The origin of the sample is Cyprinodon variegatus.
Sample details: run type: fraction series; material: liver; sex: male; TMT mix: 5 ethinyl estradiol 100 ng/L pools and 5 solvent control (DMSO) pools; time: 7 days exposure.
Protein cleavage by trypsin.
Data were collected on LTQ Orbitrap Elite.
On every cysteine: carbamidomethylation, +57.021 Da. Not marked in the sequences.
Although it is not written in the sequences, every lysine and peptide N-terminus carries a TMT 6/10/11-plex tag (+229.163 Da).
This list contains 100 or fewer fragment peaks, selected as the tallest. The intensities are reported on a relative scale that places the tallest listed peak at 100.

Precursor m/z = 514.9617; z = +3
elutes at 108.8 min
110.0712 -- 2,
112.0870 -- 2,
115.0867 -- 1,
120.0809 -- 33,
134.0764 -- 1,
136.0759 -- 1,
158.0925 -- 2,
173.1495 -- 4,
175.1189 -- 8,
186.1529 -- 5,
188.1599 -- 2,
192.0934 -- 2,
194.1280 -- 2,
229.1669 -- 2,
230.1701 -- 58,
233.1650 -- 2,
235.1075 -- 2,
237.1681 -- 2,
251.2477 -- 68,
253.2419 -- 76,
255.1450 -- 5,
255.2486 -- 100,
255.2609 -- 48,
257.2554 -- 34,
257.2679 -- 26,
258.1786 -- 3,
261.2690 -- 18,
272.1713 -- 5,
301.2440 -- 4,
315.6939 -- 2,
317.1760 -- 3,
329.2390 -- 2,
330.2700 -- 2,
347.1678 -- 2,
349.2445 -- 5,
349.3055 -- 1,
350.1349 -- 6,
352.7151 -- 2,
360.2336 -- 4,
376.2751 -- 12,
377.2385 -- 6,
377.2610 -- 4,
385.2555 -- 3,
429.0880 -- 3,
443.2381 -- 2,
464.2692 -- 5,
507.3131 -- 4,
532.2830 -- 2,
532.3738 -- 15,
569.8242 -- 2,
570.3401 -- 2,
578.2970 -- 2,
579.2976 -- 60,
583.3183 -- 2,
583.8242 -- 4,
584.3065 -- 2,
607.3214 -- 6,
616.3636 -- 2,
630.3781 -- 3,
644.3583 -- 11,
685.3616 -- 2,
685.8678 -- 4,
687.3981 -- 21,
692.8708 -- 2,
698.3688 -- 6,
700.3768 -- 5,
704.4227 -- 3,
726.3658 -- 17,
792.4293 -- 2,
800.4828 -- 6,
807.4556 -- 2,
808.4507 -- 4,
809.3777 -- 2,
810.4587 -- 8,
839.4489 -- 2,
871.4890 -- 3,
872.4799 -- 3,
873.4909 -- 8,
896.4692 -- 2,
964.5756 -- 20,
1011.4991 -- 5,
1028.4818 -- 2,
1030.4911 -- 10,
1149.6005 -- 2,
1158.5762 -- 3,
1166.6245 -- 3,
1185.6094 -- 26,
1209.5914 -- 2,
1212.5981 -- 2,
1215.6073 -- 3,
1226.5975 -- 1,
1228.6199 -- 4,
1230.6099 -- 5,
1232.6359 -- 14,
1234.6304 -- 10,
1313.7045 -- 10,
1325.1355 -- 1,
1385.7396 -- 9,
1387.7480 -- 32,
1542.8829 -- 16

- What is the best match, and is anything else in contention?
  FSDFLGDRK
Estimated probability: 99%

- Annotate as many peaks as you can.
  y1 at 376.2751, y2 at 532.3738, y4 at 704.4227, y4^2+ at 352.7151, y6 at 964.5756, y8 at 1166.6245, y8^2+ at 583.8242, b1 at 377.2385, b2 at 464.2692, b3 at 579.2976, b4 at 726.3658, b5 at 839.4489, b6 at 896.4692, b7 at 1011.4991, b8^2+ at 584.3065, y2-17^2+ at 258.1786, y3-17 at 630.3781, y3-17^2+ at 315.6939, y4-17 at 687.3981, y5-17 at 800.4828, a1 at 349.2445, a4 at 698.3688, int SDF at 350.1349, Imm-R-17 at 112.0870, Imm-F at 120.0809, whole tag at 230.1701

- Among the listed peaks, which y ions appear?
  y1, y2, y4, y6 and y8.

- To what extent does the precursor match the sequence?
  The calculated m/z equals 514.9609; accordingly, the error equals +1.6 ppm.